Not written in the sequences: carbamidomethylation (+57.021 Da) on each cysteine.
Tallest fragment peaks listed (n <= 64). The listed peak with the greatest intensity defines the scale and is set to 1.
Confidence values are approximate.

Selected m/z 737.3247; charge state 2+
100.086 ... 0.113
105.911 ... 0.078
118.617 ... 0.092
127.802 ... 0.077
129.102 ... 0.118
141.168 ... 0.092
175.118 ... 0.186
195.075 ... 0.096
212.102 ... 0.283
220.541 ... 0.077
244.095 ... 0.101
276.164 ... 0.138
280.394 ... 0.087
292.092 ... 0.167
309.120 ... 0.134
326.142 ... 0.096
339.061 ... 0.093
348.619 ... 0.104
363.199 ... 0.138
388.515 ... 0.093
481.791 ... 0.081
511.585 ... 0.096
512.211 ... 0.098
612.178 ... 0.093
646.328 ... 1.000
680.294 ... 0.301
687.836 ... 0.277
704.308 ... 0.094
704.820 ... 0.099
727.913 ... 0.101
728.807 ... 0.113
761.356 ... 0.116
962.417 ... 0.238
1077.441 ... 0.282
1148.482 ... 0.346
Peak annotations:
ion	m/z
y1	175.118
y2	276.164
y3	363.199
y5	646.328
y6	761.356
y8	962.417
y9	1077.441
y10	1148.482
y12++	680.294
b2	212.102
b3	326.142
b5	512.211
b2-NH3	195.075
b3-NH3	309.120
prec-NH3++	728.807
ID: NPNADSNDPWSTR
Confidence in the match: firm
Modified residues: none
Formula: C60H88N20O24
Calculated monoisotopic mass: 1472.6280 Da
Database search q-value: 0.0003
Protein: CBS domain-containing protein (AXG93_59s1100, A0A176W4Y9)
Protein's organism: Marchantia polymorpha
Measured neutral mass: 1472.635 Da
Residues the ladder does not order: S6-N7, P9-W10

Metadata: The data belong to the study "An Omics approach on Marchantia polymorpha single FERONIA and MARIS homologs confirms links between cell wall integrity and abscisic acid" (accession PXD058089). Species of origin: Marchantia polymorpha. enzyme=trypsin. Acquired on Q Exactive Plus with HCD.